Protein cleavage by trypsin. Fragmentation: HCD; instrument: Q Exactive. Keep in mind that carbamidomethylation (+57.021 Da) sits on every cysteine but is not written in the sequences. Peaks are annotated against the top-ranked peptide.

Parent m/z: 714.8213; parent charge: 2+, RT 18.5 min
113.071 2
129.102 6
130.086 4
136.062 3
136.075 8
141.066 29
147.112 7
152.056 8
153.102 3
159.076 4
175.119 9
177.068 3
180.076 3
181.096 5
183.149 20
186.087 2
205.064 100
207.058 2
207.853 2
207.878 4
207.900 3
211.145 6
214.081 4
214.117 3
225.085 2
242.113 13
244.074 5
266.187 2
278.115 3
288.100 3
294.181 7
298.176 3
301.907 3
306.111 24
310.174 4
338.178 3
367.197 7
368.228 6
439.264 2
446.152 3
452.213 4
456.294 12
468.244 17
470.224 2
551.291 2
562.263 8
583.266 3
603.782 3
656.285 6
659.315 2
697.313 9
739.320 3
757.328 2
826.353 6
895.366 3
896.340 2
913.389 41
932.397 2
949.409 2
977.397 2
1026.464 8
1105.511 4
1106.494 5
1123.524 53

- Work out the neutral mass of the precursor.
  1427.628 Da, the result of (m/z minus 1.00728) times 2.

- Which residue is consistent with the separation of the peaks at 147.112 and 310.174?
  The difference is 163.062, which corresponds to tyrosine (Y), residue mass 163.063.

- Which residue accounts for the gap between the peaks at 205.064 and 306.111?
  A residue mass of 101.048, that of threonine (T), matches the observed gap of 101.047.

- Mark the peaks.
  b2 (205.064); y10 (1123.524); y8 (913.389); b2-64 (141.066); b3 (306.111); internal-PI-28 (183.149); y4 (468.244); b3-64 (242.113); y6 (697.313); y9 (1026.464); y10^2 (562.263); immonium Y (136.075); y1 (147.112); y3 (367.197); internal-PI (211.145); internal-PISEND (656.285); y7 (826.353); y1-18 (129.102); y10-17 (1106.494); y10-18 (1105.511); y1-17 (130.086); internal-GT (159.076); y2 (310.174); y5 (583.266); internal-SEND (446.152); a2 (177.068); y11-18^2 (603.782); internal-PIS (298.176); b3-18 (288.100); y8-18 (895.366); a3 (278.115)

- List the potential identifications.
  * M[Oxidation]GTPISENDTGYK (0.99)

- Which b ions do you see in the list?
  b2 and b3.

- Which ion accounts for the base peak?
  The ion observed at m/z 205.064 is b2. It represents the first 2 residues (MG), charge 1+.

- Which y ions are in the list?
  y1, y2, y3, y4, y5, y6, y7, y8, y9 and y10.